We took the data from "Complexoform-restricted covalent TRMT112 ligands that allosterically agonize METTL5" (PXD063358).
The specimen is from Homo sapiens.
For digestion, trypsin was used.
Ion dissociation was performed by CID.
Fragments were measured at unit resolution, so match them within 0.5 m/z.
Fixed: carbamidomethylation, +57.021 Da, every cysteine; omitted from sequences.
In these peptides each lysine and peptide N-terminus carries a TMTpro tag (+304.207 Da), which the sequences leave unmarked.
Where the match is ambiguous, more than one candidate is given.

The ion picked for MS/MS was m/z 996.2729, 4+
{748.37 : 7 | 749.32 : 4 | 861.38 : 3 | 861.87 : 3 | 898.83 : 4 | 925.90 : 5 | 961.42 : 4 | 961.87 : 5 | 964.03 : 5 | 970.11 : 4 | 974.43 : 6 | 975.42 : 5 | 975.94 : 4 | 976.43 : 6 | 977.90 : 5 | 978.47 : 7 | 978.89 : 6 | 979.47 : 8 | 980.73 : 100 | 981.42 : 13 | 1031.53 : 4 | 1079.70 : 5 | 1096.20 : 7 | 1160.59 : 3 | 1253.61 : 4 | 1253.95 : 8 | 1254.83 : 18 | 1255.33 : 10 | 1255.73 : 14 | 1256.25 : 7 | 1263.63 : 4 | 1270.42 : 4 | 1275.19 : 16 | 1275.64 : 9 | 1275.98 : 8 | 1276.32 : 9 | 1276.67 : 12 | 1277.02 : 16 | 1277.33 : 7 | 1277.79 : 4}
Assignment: EAENPEGEEKEAATLEVERPLPM(+15.99)EVEK (confidence 90%)
Modifications: oxidation on M23; Calculated monoisotopic mass: 3981.0710 Da; Bond coverage: 4 of 26; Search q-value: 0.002; Residues the ladder does not order: E1-N4, P5-E6, E9-K27
Ions assigned: 748.37 (b4), 974.43 (b6), 749.32 (b4 iso1), 1031.53 (b7), 1160.59 (b8)